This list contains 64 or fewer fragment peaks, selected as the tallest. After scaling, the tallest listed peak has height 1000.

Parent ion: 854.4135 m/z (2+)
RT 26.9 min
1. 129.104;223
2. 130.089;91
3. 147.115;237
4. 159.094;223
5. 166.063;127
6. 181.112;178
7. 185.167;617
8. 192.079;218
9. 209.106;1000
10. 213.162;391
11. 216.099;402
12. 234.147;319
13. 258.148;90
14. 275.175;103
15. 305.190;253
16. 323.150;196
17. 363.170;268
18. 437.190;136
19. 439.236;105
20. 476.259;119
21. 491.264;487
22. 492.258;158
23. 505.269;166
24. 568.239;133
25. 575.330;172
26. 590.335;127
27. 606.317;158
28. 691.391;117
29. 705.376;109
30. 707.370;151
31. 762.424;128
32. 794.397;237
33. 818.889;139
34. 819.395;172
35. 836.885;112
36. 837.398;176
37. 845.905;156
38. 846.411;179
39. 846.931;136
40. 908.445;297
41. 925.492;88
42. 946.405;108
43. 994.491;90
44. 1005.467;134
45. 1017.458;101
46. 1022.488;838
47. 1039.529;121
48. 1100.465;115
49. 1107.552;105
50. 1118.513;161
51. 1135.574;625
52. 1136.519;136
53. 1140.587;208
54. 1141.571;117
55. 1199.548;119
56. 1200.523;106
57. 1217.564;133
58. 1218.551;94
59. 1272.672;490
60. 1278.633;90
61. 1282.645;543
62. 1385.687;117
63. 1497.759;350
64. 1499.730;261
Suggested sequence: AHNNMTNYATVWASK
Probability correct: 99%
Alternative assignments: nothing close
Modifications: none
Bonds covered: 14 of 14
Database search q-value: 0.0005
Protein match: ATP-dependent RNA helicase A (DHX9, Q08211)
Order not shown by the fragments: none
Assigned peaks:
1. 129.104;223 (y1-H2O)
2. 130.089;91 (y1-NH3)
3. 147.115;237 (y1)
4. 159.094;223 (W immonium)
5. 166.063;127 (unknown)
6. 181.112;178 (a2)
7. 185.167;617 (unknown)
8. 192.079;218 (unknown)
9. 209.106;1000 (b2)
10. 213.162;391 (unknown)
11. 216.099;402 (unknown)
12. 234.147;319 (y2)
13. 258.148;90 (unknown)
14. 275.175;103 (unknown)
15. 305.190;253 (y3)
16. 323.150;196 (b3)
17. 363.170;268 (unknown)
18. 437.190;136 (b4)
19. 439.236;105 (unknown)
20. 476.259;119 (unknown)
21. 491.264;487 (y4)
22. 492.258;158 (unknown)
23. 505.269;166 (unknown)
24. 568.239;133 (b5)
25. 575.330;172 (unknown)
26. 590.335;127 (y5)
27. 606.317;158 (unknown)
28. 691.391;117 (y6)
29. 705.376;109 (unknown)
30. 707.370;151 (unknown)
31. 762.424;128 (y7)
32. 794.397;237 (unknown)
33. 818.889;139 (y14(2+))
34. 819.395;172 (y14(2+) 13C)
35. 836.885;112 (unknown)
36. 837.398;176 (unknown)
37. 845.905;156 (p-NH3(2+))
38. 846.411;179 (p-NH3(2+) 13C)
39. 846.931;136 (unknown)
40. 908.445;297 (y8-NH3)
41. 925.492;88 (y8)
42. 946.405;108 (b8)
43. 994.491;90 (unknown)
44. 1005.467;134 (unknown)
45. 1017.458;101 (unknown)
46. 1022.488;838 (y9-NH3)
47. 1039.529;121 (y9)
48. 1100.465;115 (b10-H2O)
49. 1107.552;105 (unknown)
50. 1118.513;161 (unknown)
51. 1135.574;625 (unknown)
52. 1136.519;136 (unknown)
53. 1140.587;208 (y10)
54. 1141.571;117 (unknown)
55. 1199.548;119 (b11-H2O)
56. 1200.523;106 (b11-NH3)
57. 1217.564;133 (b11)
58. 1218.551;94 (unknown)
59. 1272.672;490 (unknown)
60. 1278.633;90 (unknown)
61. 1282.645;543 (unknown)
62. 1385.687;117 (y12)
63. 1497.759;350 (unknown)
64. 1499.730;261 (y13)

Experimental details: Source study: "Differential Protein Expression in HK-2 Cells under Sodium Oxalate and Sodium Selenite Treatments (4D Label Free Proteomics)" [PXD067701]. Species of origin: Homo sapiens. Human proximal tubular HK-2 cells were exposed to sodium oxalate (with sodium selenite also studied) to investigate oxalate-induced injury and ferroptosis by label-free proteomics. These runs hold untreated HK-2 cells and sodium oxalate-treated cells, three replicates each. The sample: strain: HK-2; material: cells. Protease for the digest: trypsin. Spectra were recorded on Q Exactive using HCD fragmentation.